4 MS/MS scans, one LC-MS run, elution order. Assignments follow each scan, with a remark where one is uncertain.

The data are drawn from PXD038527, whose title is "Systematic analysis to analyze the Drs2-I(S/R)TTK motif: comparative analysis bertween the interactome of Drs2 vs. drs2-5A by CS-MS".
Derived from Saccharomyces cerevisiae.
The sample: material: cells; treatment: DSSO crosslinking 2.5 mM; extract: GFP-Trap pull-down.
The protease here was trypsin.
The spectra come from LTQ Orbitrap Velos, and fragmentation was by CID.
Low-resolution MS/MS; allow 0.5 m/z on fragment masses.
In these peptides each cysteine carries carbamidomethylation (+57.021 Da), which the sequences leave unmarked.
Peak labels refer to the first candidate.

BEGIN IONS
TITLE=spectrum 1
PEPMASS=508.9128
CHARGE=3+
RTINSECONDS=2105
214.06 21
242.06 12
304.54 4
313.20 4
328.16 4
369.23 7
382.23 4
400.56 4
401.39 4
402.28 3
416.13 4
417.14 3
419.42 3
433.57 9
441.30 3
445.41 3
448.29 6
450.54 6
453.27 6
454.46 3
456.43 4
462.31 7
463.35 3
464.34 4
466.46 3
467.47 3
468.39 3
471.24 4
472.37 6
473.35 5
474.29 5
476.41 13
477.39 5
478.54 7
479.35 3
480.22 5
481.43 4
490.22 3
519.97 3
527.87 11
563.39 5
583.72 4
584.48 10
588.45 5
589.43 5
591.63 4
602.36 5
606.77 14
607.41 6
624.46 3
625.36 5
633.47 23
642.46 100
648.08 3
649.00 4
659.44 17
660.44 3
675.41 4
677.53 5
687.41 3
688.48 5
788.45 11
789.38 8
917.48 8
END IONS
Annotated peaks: no assignments
Assignment: not identified
Neutral mass: 1523.717 Da

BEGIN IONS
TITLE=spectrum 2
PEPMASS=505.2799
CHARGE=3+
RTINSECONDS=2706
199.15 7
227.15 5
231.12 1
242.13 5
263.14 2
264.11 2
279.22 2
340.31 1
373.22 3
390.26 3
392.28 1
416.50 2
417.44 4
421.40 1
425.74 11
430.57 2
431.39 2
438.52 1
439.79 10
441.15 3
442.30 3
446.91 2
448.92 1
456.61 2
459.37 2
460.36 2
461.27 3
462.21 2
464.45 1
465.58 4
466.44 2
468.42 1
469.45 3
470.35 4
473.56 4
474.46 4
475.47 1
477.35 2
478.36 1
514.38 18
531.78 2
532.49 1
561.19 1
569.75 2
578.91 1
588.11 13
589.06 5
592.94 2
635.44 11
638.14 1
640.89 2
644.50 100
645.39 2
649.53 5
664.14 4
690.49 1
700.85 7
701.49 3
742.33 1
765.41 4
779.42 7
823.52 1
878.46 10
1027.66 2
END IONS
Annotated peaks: 514.38 [y9++]; 588.11 [y10++ +F]; 644.50 [y11++ +L]; 700.85 [y12++ +I]; 227.15 [b2 +II]; 635.44 [y11-H2O++]; 469.45 [b4-H2O]; 199.15 [a2]
Assignment: IILFPHTTEEVSK - 95%
Matched intensity: 51% | Protein: D-lactate dehydrogenase [cytochrome] 1, mitochondrial (DLD1, P32891) | Residues: 153-165 | Neutral mass: 1512.818 Da | Residues the ladder does not order: P5-K13

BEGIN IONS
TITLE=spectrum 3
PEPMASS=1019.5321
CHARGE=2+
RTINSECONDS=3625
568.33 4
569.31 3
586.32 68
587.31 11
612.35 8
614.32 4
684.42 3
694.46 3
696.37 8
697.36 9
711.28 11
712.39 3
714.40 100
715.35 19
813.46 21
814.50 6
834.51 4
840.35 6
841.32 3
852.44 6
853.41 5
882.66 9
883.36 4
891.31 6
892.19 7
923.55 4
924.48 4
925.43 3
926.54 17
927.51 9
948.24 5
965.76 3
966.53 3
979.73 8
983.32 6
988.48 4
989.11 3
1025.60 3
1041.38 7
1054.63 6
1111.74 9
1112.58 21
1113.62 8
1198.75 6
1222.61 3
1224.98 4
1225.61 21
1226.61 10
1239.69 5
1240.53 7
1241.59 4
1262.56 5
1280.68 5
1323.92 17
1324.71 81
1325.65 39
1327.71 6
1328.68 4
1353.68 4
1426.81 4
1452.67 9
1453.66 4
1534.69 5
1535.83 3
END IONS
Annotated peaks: no assignments
Assignment: unidentified
Neutral mass: 2037.050 Da

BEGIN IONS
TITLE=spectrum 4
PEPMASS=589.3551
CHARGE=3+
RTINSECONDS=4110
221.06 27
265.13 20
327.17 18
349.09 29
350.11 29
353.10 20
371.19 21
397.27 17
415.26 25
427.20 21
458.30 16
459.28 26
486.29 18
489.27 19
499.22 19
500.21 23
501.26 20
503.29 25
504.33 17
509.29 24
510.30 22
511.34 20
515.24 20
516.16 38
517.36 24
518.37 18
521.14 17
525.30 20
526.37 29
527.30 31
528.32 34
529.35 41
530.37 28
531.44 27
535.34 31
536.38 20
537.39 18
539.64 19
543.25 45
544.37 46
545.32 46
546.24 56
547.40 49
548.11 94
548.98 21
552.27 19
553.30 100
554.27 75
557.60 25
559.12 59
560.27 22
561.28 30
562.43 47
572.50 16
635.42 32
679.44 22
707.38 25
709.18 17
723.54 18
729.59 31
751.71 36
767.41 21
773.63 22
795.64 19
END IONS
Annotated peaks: no assignments
Assignment: no confident match
Neutral mass: 1765.043 Da